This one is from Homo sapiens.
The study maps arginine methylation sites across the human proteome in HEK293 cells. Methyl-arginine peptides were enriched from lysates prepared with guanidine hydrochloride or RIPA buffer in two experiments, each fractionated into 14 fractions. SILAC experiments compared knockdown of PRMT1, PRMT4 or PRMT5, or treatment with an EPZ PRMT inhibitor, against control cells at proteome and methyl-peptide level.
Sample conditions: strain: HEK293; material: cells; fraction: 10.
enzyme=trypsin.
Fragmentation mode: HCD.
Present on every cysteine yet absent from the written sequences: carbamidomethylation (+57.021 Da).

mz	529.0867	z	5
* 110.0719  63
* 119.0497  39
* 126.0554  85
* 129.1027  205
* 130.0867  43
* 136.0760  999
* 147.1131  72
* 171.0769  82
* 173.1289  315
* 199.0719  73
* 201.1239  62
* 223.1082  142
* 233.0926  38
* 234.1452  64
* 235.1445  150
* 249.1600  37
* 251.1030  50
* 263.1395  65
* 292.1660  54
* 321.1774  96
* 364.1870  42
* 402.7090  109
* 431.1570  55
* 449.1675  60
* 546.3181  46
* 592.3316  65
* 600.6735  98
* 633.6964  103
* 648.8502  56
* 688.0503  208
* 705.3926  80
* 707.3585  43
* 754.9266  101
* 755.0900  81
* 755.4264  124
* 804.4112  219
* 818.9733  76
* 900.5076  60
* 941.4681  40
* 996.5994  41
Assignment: ESYSIYVYKVLKQVHPDTGISSK
Probability: 99%
Chemical formula: C121H189N29O37 | Theoretical neutral mass: 2640.3799 Da | Precursor error: +6.5 ppm | Explained intensity: 91% | Bonds covered: 14 of 22 | Order not shown by the fragments: E1-I5, K12-V14, T18-I20
Identified fragments:
* 110.0719  63 = Imm-H
* 119.0497  39 = ?
* 126.0554  85 = ?
* 129.1027  205 = y1-H2O
* 130.0867  43 = y1-NH3
* 136.0760  999 = Imm-Y
* 147.1131  72 = y1
* 171.0769  82 = ?
* 173.1289  315 = internal SI-CO
* 199.0719  73 = b2-H2O
* 201.1239  62 = internal SI
* 223.1082  142 = internal SY-CO
* 233.0926  38 = internal SY-H2O
* 234.1452  64 = y2
* 235.1445  150 = internal YV-CO
* 249.1600  37 = ?
* 251.1030  50 = internal SY
* 263.1395  65 = internal YV
* 292.1660  54 = internal YK
* 321.1774  96 = y3
* 364.1870  42 = internal YSI
* 402.7090  109 = y8^2
* 431.1570  55 = ?
* 449.1675  60 = b4-H2O
* 546.3181  46 = y15^3
* 592.3316  65 = y6
* 600.6735  98 = y16^3
* 633.6964  103 = y17^3
* 648.8502  56 = y12^2
* 688.0503  208 = y18^3
* 705.3926  80 = y13^2
* 707.3585  43 = y7
* 754.9266  101 = y14^2
* 755.0900  81 = ?
* 755.4264  124 = y14^2 isotope
* 804.4112  219 = y8
* 818.9733  76 = y15^2
* 900.5076  60 = y16^2
* 941.4681  40 = y9
* 996.5994  41 = ?